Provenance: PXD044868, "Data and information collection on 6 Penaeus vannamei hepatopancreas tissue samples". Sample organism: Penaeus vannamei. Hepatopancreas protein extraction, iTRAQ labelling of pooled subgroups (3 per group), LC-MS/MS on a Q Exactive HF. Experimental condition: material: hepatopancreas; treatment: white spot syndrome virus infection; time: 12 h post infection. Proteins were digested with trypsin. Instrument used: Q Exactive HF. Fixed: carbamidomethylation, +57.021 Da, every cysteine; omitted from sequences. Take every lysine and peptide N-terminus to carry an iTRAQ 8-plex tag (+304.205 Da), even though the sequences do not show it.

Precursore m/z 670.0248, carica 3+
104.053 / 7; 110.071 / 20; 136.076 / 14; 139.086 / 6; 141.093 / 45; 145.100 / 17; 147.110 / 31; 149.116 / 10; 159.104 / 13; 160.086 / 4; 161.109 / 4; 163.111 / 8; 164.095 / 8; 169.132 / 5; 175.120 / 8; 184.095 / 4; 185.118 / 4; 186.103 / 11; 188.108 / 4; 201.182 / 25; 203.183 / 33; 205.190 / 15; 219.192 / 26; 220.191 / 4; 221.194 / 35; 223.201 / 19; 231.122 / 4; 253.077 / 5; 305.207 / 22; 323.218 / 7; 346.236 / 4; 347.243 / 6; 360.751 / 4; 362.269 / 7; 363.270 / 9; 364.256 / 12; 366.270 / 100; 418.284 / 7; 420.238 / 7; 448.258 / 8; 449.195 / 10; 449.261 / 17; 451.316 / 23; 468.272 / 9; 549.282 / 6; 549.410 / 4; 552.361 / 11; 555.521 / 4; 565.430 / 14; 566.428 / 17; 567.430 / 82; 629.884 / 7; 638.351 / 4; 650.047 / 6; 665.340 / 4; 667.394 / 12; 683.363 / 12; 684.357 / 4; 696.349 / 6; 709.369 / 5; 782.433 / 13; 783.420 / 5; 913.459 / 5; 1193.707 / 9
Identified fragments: 451.316 -> y1 | 136.076 -> imm. Y | 782.433 -> b4 | 683.363 -> b3 | 667.394 -> y3 | 552.361 -> y2 | 468.272 -> b1 | 104.053 -> imm. M | 913.459 -> b5 | 665.340 -> b3-H2O
Top hit: YSQVMSNNLDTK [very likely, 90%]
Formula: C72[13C]14H142N22[15N]2O28S
Explained intensity: 13%
Cleavages seen: 7 of 11
Measured neutral mass: 2007.053 Da
Order taken from the database: S2-Q3, S6-L9